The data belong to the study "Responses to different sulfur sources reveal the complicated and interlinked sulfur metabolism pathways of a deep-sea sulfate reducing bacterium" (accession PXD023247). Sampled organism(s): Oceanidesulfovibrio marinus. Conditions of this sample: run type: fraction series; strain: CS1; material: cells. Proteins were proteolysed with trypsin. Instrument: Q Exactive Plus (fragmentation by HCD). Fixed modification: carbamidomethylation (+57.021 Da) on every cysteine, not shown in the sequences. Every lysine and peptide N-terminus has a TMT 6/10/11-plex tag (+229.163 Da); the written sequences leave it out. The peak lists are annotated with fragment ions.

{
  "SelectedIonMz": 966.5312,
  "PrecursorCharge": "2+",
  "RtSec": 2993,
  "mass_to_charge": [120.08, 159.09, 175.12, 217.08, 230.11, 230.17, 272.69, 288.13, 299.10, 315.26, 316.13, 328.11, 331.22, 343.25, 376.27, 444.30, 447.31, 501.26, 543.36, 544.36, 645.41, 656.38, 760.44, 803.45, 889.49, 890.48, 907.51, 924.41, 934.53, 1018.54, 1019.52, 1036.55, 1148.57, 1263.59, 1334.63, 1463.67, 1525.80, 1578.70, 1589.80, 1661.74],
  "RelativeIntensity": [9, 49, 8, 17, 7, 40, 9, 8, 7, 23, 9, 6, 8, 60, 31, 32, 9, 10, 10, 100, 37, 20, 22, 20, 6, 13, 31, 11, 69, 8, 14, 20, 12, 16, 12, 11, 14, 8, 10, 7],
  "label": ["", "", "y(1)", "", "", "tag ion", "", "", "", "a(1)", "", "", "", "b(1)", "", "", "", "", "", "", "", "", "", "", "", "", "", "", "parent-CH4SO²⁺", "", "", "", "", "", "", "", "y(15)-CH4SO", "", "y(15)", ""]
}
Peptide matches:
  LPGVTLM[+15.9949]GSSPEMLVR | uncertain, 40%
  LPGVTLMGSSPEM[+15.9949]LVR | outside chance, 20%
Same sequence; the site is what is uncertain.